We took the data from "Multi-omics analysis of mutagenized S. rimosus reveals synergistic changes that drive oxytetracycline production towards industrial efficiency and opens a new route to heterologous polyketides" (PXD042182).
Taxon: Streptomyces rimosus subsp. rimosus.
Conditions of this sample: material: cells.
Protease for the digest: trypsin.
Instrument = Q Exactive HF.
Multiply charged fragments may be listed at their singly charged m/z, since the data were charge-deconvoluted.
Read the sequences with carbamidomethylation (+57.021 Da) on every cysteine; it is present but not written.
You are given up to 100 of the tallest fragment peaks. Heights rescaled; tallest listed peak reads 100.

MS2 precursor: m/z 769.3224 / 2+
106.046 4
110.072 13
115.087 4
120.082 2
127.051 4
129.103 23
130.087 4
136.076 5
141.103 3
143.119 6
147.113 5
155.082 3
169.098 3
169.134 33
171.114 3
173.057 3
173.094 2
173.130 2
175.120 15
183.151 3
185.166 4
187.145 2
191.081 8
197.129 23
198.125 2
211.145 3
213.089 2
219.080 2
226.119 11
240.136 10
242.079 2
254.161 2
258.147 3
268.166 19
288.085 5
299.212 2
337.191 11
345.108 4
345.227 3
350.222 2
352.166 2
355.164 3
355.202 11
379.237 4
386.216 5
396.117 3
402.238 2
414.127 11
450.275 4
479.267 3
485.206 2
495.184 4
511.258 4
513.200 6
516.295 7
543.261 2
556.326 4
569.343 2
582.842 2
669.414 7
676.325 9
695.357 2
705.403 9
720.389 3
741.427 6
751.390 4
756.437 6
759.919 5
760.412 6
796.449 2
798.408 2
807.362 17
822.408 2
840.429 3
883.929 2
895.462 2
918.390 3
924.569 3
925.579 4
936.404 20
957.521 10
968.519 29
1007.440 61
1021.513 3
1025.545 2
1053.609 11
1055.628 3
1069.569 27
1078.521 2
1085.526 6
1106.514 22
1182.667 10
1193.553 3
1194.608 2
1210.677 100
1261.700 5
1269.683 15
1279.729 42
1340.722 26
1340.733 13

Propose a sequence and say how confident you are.
N[+0.9840]GDGSVAEMCGNGIR
Estimated confidence: 98%

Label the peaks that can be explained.
y1 at 175.12, y3 at 345.23, y5 at 516.30, y6 at 676.33, y7 at 807.36, y8 at 936.40, y9 at 1007.44, y10 at 1106.51, y11 at 1193.55, b2 at 173.06, b3 at 288.09, b4 at 345.11, y8-H2O at 918.39, b5-H2O at 414.13, b6-H2O at 513.20, int. SVA-H2O at 240.14, int. SVA at 258.15

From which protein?
Diaminopimelate epimerase (dapF, A0ABY3YXU2), residues 100 to 114.

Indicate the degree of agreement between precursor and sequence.
Calc. m/z 769.3221, error +0.4 ppm.

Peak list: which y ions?
y1, y3, y5, y6, y7, y8, y9, y10 and y11.

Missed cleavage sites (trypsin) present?
None.